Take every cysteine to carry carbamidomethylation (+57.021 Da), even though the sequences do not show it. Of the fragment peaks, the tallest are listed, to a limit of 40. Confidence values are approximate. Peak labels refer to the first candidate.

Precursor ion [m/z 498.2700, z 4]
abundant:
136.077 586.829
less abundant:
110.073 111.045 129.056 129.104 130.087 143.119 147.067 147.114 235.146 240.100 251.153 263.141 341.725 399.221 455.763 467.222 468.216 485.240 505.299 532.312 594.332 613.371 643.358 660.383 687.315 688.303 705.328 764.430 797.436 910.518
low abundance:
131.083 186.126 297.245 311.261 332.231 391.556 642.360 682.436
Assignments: 147.11 y1 | 332.23 y3 | 532.31 y5 | 797.44 y7 | 399.22 y7^2 | 910.52 y8 | 455.76 y8^2 | 505.30 y9^2 | 586.83 y10^2 | 391.56 y10^3 | 485.24 b4 | 705.33 b6 | 129.10 y1-H2O | 130.09 y1-NH3 | 642.36 y6-H2O | 240.10 b2-NH3 | 468.22 b4-NH3 | 687.32 b6-H2O | 688.30 b6-NH3 | 186.13 internal GK | 235.15 internal YV-CO | 251.15 internal IH | 263.14 internal YV | 110.07 immonium H | 136.08 immonium Y
Ranking:
1) QQLDYGIYVIHQAEGKK [confident, 99%]
Modified residues: none | Molecular formula: C90H140N24O27 | Calculated mass: 1989.0320 Da | Intensity explained: 72% | Protein's organism: Homo sapiens | Precursor neutral mass: 1989.051 Da | Residues whose order the peaks leave open: Q1-D4, Y5-G6, H11-Q12, A13-E14, G15-K16

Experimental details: Derived from Homo sapiens. The protease here was trypsin. Precursor fragmentation: HCD.